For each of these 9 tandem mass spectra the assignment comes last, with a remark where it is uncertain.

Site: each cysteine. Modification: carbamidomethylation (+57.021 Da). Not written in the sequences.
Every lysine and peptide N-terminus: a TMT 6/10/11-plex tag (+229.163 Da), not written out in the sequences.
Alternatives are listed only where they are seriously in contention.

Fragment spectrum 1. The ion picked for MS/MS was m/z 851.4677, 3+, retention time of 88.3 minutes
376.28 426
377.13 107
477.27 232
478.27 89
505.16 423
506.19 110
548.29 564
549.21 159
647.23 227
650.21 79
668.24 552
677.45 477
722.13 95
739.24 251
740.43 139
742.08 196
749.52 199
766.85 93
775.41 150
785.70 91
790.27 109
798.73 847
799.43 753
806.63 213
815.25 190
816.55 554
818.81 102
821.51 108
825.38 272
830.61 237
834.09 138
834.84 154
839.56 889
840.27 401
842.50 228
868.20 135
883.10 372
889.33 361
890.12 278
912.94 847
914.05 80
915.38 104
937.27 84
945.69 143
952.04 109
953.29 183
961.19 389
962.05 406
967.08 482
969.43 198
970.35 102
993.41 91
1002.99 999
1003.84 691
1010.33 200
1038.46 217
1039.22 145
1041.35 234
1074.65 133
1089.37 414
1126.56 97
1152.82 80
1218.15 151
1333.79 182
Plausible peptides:
* LGVNN(+0.98)NQGVNIFNYQVATK [35%]
* LGVN(+0.98)NNQGVNIFNYQVATK [35%]
* LGVNNN(+0.98)QGVNIFNYQVATK [25%]
The fragments leave the site open.
Ions assigned (best match):
376.28 426 y(1)
377.13 107 y(1) 13C
477.27 232 y(2)
478.27 89 y(2) 13C
505.16 423 none
506.19 110 none
548.29 564 y(3)
549.21 159 y(3) 13C
647.23 227 y(4)
650.21 79 none
668.24 552 b(11)-H2O++
677.45 477 b(11)++
722.13 95 none
739.24 251 none
740.43 139 none
742.08 196 b(12)-H2O++
749.52 199 none
766.85 93 none
775.41 150 y(5)
785.70 91 none
790.27 109 none
798.73 847 none
799.43 753 none
806.63 213 none
815.25 190 none
816.55 554 none
818.81 102 none
821.51 108 none
825.38 272 b(6)-NH3
830.61 237 none
834.09 138 none
834.84 154 none
839.56 889 none
840.27 401 none
842.50 228 b(6)
868.20 135 none
883.10 372 none
889.33 361 b(14)++
890.12 278 none
912.94 847 y(14)++
914.05 80 none
915.38 104 none
937.27 84 none
945.69 143 none
952.04 109 none
953.29 183 none
961.19 389 none
962.05 406 none
967.08 482 none
969.43 198 none
970.35 102 none
993.41 91 none
1002.99 999 b(16)++
1003.84 691 none
1010.33 200 none
1038.46 217 b(17)++
1039.22 145 none
1041.35 234 none
1074.65 133 none
1089.37 414 b(18)++
1126.56 97 b(9)
1152.82 80 none
1218.15 151 none
1333.79 182 none

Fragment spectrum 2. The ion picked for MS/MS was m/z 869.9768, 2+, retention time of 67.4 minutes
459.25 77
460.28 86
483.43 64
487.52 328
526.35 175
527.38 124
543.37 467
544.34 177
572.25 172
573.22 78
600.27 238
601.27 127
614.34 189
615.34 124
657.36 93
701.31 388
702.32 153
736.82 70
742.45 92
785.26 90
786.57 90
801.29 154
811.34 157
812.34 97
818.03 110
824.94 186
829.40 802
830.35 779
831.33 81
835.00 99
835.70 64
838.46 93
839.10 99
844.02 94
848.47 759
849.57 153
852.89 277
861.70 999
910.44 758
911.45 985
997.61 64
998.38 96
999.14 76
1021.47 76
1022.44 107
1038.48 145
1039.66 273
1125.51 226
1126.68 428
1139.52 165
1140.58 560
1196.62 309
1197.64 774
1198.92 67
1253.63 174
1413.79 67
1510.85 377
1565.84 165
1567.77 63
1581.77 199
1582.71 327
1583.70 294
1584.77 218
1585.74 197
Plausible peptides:
* PCLTQPAQAPGTLR [99%]
Ions assigned:
459.25 77 a(2)
460.28 86 none
483.43 64 none
487.52 328 none
526.35 175 y(5)-NH3
527.38 124 none
543.37 467 y(5)
544.34 177 y(5) 13C
572.25 172 a(3)
573.22 78 none
600.27 238 b(3)
601.27 127 none
614.34 189 y(6)
615.34 124 none
657.36 93 none
701.31 388 b(4)
702.32 153 b(4) 13C
736.82 70 none
742.45 92 y(7)
785.26 90 none
786.57 90 none
801.29 154 none
811.34 157 b(5)-H2O
812.34 97 none
818.03 110 none
824.94 186 none
829.40 802 b(5)
830.35 779 none
831.33 81 none
835.00 99 none
835.70 64 none
838.46 93 none
839.10 99 none
844.02 94 none
848.47 759 none
849.57 153 none
852.89 277 none
861.70 999 none
910.44 758 y(9)
911.45 985 none
997.61 64 b(7)
998.38 96 none
999.14 76 none
1021.47 76 y(10)-NH3
1022.44 107 none
1038.48 145 y(10)
1039.66 273 none
1125.51 226 b(8)
1126.68 428 none
1139.52 165 y(11)
1140.58 560 none
1196.62 309 b(9)
1197.64 774 none
1198.92 67 none
1253.63 174 none
1413.79 67 none
1510.85 377 none
1565.84 165 none
1567.77 63 none
1581.77 199 none
1582.71 327 none
1583.70 294 none
1584.77 218 none
1585.74 197 none

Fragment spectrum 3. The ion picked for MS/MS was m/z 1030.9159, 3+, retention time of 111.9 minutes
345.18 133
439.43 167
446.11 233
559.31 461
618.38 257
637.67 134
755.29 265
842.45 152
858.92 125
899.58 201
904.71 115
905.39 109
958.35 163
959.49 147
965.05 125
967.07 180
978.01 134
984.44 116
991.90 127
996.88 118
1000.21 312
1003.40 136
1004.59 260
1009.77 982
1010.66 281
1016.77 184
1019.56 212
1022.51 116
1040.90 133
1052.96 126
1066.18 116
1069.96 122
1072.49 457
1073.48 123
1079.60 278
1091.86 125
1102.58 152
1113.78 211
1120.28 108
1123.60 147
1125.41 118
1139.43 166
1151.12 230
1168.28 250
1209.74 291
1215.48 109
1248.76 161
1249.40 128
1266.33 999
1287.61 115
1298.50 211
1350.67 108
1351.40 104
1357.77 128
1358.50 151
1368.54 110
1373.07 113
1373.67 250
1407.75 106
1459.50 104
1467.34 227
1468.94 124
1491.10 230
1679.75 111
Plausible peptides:
* DTLPVGFIPIQETVDTQEVVFRK with an M+1 precursor [99%]
Ions assigned:
345.18 133 b(1)
439.43 167 y(5)++
446.11 233 b(2)
559.31 461 b(3)
618.38 257 y(8)++
637.67 134 none
755.29 265 b(5)
842.45 152 none
858.92 125 none
899.58 201 none
904.71 115 y(13)++
905.39 109 none
958.35 163 none
959.49 147 none
965.05 125 none
967.07 180 none
978.01 134 none
984.44 116 none
991.90 127 none
996.88 118 none
1000.21 312 none
1003.40 136 none
1004.59 260 none
1009.77 982 y(15)++
1010.66 281 none
1016.77 184 none
1019.56 212 none
1022.51 116 none
1040.90 133 none
1052.96 126 none
1066.18 116 y(16)++
1069.96 122 none
1072.49 457 b(8)
1073.48 123 b(8) 13C
1079.60 278 none
1091.86 125 none
1102.58 152 none
1113.78 211 none
1120.28 108 none
1123.60 147 none
1125.41 118 none
1139.43 166 y(17)++
1151.12 230 none
1168.28 250 y(18)++
1209.74 291 none
1215.48 109 none
1248.76 161 none
1249.40 128 none
1266.33 999 y(20)++
1287.61 115 none
1298.50 211 none
1350.67 108 y(9)
1351.40 104 none
1357.77 128 b(22)++
1358.50 151 none
1368.54 110 none
1373.07 113 none
1373.67 250 y(22)++
1407.75 106 none
1459.50 104 none
1467.34 227 none
1468.94 124 none
1491.10 230 none
1679.75 111 y(12)

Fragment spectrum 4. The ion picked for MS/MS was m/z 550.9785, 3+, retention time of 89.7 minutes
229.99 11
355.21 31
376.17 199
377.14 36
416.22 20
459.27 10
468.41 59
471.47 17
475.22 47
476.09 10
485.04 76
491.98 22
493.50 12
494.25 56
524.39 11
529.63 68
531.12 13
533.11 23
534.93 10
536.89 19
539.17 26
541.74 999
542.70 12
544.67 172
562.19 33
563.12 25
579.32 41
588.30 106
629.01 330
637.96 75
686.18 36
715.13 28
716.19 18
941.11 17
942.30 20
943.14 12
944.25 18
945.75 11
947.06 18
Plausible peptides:
* DLQEPEFSVK with an M+1 precursor [99%]
Ions assigned:
229.99 11 none
355.21 31 y(4)++
376.17 199 y(1)
377.14 36 y(1) 13C
416.22 20 none
459.27 10 none
468.41 59 y(6)++
471.47 17 none
475.22 47 y(2)
476.09 10 y(2) 13C
485.04 76 none
491.98 22 none
493.50 12 none
494.25 56 none
524.39 11 none
529.63 68 none
531.12 13 none
533.11 23 none
534.93 10 none
536.89 19 none
539.17 26 none
541.74 999 none
542.70 12 none
544.67 172 none
562.19 33 y(3)
563.12 25 none
579.32 41 b(8)-H2O++
588.30 106 b(8)++
629.01 330 b(9)-H2O++
637.96 75 b(9)++
686.18 36 none
715.13 28 b(4)
716.19 18 none
941.11 17 none
942.30 20 none
943.14 12 none
944.25 18 none
945.75 11 none
947.06 18 none

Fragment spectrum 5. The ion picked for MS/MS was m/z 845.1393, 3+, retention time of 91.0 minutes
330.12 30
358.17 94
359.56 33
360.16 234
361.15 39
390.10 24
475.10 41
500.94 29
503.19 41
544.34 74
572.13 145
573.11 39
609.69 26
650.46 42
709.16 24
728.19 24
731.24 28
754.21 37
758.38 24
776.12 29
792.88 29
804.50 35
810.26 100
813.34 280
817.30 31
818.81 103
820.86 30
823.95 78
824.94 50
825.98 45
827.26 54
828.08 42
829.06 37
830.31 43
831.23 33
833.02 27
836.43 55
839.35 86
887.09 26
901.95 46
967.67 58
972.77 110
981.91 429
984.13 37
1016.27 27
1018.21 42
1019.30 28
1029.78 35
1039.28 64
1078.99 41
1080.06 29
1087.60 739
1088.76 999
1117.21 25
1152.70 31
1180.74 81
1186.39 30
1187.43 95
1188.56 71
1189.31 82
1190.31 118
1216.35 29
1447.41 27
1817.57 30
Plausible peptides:
* QPLYSSIVTVEASKPN(+0.98)GQR [95%]
Ions assigned:
330.12 30 a(1)
358.17 94 b(1)
359.56 33 none
360.16 234 y(3)
361.15 39 y(3) 13C
390.10 24 none
475.10 41 y(4)
500.94 29 none
503.19 41 none
544.34 74 y(8)++
572.13 145 y(5)
573.11 39 y(5) 13C
609.69 26 none
650.46 42 none
709.16 24 none
728.19 24 none
731.24 28 none
754.21 37 none
758.38 24 y(12)++
776.12 29 none
792.88 29 none
804.50 35 none
810.26 100 none
813.34 280 none
817.30 31 none
818.81 103 none
820.86 30 none
823.95 78 none
824.94 50 none
825.98 45 none
827.26 54 none
828.08 42 none
829.06 37 none
830.31 43 none
831.23 33 none
833.02 27 none
836.43 55 none
839.35 86 prec-H2O+++
887.09 26 none
901.95 46 y(15)++
967.67 58 none
972.77 110 b(14)-H2O++
981.91 429 b(14)++
984.13 37 none
1016.27 27 none
1018.21 42 none
1019.30 28 none
1029.78 35 none
1039.28 64 none
1078.99 41 none
1080.06 29 none
1087.60 739 y(8)
1088.76 999 y(18)++
1117.21 25 none
1152.70 31 none
1180.74 81 none
1186.39 30 none
1187.43 95 none
1188.56 71 none
1189.31 82 none
1190.31 118 none
1216.35 29 none
1447.41 27 none
1817.57 30 none

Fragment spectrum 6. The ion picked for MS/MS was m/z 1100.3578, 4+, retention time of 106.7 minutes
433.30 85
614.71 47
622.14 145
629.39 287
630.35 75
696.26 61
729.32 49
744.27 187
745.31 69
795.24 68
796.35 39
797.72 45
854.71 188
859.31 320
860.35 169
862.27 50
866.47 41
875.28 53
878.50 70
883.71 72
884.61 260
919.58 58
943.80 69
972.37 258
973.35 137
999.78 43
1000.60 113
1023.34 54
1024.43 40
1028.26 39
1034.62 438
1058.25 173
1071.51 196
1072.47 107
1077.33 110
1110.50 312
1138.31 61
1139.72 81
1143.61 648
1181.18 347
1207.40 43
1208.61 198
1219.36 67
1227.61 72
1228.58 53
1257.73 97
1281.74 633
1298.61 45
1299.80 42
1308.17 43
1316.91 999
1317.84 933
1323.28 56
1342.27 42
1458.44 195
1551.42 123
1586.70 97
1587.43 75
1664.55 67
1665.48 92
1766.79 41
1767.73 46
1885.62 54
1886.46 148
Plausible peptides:
* VWVN(+0.98)GVKPGVVQYLGETQFAPGQWAGVVLDDPVGK [85%]
* other [15%]
Ions assigned:
433.30 85 y(2)
614.71 47 none
622.14 145 b(7)++
629.39 287 y(4)
630.35 75 y(4) 13C
696.26 61 none
729.32 49 b(4)
744.27 187 y(5)
745.31 69 y(5) 13C
795.24 68 none
796.35 39 none
797.72 45 none
854.71 188 none
859.31 320 y(6)
860.35 169 y(6) 13C
862.27 50 none
866.47 41 none
875.28 53 none
878.50 70 none
883.71 72 none
884.61 260 none
919.58 58 y(16)++
943.80 69 none
972.37 258 y(7)
973.35 137 y(7) 13C
999.78 43 none
1000.60 113 none
1023.34 54 none
1024.43 40 none
1028.26 39 none
1034.62 438 none
1058.25 173 none
1071.51 196 y(8)
1072.47 107 y(8) 13C
1077.33 110 none
1110.50 312 none
1138.31 61 none
1139.72 81 none
1143.61 648 b(17)++
1181.18 347 none
1207.40 43 none
1208.61 198 none
1219.36 67 none
1227.61 72 y(10)
1228.58 53 y(10) 13C
1257.73 97 none
1281.74 633 none
1298.61 45 y(11)
1299.80 42 y(11) 13C
1308.17 43 none
1316.91 999 b(20)++
1317.84 933 none
1323.28 56 none
1342.27 42 none
1458.44 195 none
1551.42 123 none
1586.70 97 b(25)++
1587.43 75 none
1664.55 67 b(27)++
1665.48 92 none
1766.79 41 y(15)
1767.73 46 y(15) 13C
1885.62 54 b(31)++
1886.46 148 none

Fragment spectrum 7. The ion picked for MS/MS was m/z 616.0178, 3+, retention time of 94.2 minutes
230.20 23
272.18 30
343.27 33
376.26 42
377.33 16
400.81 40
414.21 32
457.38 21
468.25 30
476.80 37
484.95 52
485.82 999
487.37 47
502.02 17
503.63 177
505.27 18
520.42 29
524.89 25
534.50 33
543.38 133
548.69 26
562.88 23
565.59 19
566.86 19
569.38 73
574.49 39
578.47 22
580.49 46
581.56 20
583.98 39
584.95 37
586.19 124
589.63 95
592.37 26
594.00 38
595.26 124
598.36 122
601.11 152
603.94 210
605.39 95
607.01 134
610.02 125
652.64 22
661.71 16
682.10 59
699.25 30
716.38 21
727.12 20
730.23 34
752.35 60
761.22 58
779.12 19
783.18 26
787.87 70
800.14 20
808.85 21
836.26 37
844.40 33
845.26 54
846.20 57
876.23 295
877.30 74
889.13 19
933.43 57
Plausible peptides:
* LAAEFN(+0.98)GLTLTGRPR [99%]
Ions assigned:
230.20 23 none
272.18 30 none
343.27 33 none
376.26 42 none
377.33 16 none
400.81 40 none
414.21 32 b(2)
457.38 21 none
468.25 30 none
476.80 37 none
484.95 52 none
485.82 999 y(9)++
487.37 47 none
502.02 17 none
503.63 177 none
505.27 18 none
520.42 29 none
524.89 25 none
534.50 33 none
543.38 133 y(10)++
548.69 26 none
562.88 23 none
565.59 19 none
566.86 19 none
569.38 73 none
574.49 39 none
578.47 22 none
580.49 46 none
581.56 20 none
583.98 39 none
584.95 37 none
586.19 124 y(5)
589.63 95 none
592.37 26 none
594.00 38 none
595.26 124 none
598.36 122 none
601.11 152 none
603.94 210 none
605.39 95 none
607.01 134 none
610.02 125 prec-H2O+++
652.64 22 none
661.71 16 none
682.10 59 none
699.25 30 y(6)
716.38 21 none
727.12 20 none
730.23 34 none
752.35 60 y(14)++
761.22 58 b(5)
779.12 19 none
783.18 26 none
787.87 70 b(13)++
800.14 20 y(7)
808.85 21 none
836.26 37 b(14)++
844.40 33 none
845.26 54 none
846.20 57 none
876.23 295 b(6)
877.30 74 b(6) 13C
889.13 19 none
933.43 57 b(7)

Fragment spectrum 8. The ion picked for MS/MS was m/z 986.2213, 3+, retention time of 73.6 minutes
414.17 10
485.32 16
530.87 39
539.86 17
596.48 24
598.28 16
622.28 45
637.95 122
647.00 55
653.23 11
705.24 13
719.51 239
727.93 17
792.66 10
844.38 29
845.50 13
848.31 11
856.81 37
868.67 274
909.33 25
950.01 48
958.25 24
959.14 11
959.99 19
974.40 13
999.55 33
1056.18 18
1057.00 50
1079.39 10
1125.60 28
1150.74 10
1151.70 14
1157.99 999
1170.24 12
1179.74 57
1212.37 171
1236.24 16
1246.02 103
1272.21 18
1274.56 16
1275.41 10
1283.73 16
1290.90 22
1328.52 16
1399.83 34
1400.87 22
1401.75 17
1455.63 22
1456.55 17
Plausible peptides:
* ALAIGPQ(+0.98)ESKEEWVNPELEK with an M+1 precursor [45%]
* ALAIGPQESKEEWVNPELEK with an M+2 precursor [35%]
* other [20%]
The extra dalton could be deamidation or an isotope peak.
Ions assigned (best match):
414.17 10 none
485.32 16 none
530.87 39 none
539.86 17 none
596.48 24 none
598.28 16 none
622.28 45 y(8)++
637.95 122 none
647.00 55 none
653.23 11 none
705.24 13 none
719.51 239 none
727.93 17 none
792.66 10 none
844.38 29 y(5)
845.50 13 y(5) 13C
848.31 11 none
856.81 37 b(12)++
868.67 274 none
909.33 25 none
950.01 48 b(13)++
958.25 24 none
959.14 11 none
959.99 19 none
974.40 13 none
999.55 33 b(14)++
1056.18 18 none
1057.00 50 b(15)++
1079.39 10 none
1125.60 28 none
1150.74 10 none
1151.70 14 none
1157.99 999 none
1170.24 12 none
1179.74 57 y(16)++
1212.37 171 none
1236.24 16 none
1246.02 103 none
1272.21 18 none
1274.56 16 none
1275.41 10 none
1283.73 16 none
1290.90 22 b(19)++
1328.52 16 none
1399.83 34 none
1400.87 22 none
1401.75 17 none
1455.63 22 none
1456.55 17 none

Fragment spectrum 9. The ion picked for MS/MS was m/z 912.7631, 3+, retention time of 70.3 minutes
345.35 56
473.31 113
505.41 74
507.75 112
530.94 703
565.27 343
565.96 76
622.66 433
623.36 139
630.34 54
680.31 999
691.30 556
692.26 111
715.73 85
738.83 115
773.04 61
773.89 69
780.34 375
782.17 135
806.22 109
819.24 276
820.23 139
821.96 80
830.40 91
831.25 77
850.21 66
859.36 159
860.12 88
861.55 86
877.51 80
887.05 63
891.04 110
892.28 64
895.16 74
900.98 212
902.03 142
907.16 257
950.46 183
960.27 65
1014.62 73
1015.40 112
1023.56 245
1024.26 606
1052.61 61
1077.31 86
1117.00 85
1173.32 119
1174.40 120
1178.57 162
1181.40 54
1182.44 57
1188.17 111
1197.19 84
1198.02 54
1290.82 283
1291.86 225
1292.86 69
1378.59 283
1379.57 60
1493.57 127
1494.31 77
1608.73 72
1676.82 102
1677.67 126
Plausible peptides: none found

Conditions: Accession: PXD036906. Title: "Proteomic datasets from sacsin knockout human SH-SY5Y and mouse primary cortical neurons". The sample derives from Mus musculus. The peptides come from proteins digested with trypsin. Ion dissociation was performed by CID. The fragment scans are low resolution (about ±0.5 m/z).